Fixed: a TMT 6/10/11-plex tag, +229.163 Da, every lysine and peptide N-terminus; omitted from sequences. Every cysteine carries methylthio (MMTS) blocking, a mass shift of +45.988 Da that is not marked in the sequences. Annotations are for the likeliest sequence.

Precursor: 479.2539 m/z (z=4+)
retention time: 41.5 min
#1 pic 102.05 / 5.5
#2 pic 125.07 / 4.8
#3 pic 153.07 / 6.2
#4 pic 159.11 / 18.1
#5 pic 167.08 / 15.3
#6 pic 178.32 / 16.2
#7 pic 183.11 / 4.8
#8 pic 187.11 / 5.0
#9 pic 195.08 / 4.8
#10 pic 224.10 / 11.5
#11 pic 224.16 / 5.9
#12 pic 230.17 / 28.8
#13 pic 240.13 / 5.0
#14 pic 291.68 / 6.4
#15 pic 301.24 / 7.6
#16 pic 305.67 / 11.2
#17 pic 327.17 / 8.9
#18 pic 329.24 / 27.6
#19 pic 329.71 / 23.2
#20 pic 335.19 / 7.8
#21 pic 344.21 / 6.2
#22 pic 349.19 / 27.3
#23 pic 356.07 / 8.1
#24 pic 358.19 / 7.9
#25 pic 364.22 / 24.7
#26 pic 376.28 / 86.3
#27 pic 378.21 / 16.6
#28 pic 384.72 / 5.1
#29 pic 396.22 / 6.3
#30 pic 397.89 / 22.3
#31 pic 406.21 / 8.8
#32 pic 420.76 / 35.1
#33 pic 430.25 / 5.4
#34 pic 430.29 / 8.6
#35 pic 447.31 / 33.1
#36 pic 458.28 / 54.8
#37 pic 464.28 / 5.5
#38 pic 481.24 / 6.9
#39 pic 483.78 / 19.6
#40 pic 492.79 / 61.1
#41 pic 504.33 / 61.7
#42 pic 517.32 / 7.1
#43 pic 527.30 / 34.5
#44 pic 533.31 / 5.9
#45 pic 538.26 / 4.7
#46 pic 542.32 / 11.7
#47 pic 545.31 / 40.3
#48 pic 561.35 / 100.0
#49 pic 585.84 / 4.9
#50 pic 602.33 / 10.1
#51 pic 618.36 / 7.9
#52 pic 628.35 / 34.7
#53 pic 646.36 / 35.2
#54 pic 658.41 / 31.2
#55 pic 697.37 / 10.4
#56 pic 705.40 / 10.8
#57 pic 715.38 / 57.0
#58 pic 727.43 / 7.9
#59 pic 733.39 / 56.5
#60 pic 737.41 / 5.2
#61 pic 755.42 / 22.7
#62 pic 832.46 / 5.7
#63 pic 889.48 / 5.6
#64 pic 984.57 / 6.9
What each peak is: 376.28 y1 +K; 447.31 y2 +A; 224.16 y2^2; 504.33 y3 +G; 561.35 y4 +G; 658.41 y5 +P; 329.71 y5^2; 329.24 b1 +V; 458.28 b2 +E; 545.31 b3 +S; 646.36 b4 +T; 733.39 b5 +S; 832.46 b6 +V; 889.48 b7 +G; 727.43 y6-H3PO4; 364.22 y6-H3PO4^2; 420.76 y7-H3PO4^2; 464.28 y8-H3PO4^2; 984.57 y9-H3PO4; 492.79 y9-H3PO4^2; 542.32 y10-H3PO4^2; 585.84 y11-H3PO4^2; 527.30 b3-H2O; 628.35 b4-H2O; 715.38 b5-H2O; 301.24 a1; 430.29 a2; 517.32 a3; 618.36 a4; 705.40 a5; 159.11 SV-CO internal; 187.11 SV internal; 102.05 immonium E; 230.17 whole tag
Interpretation: VESTSVGSIS(ph)PGGAK [confident]
Mods: phosphorylation on S10
Bond coverage: 12 of 14
Protein: Band 4.1-like protein 3 (Epb41l3, Q9WV92)

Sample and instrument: Sample: Mus musculus. Conditions of this sample: strain: C57BL/6J; material: quadriceps muscle; extract: TiO2 phosphopeptide enrichment (acetyl-lysine flow-through); sex: female; mixed groups: young, aged, aged + Corylin, pooled reference. The sample was digested using trypsin. Tandem mass spectra were obtained on Orbitrap Fusion Lumos.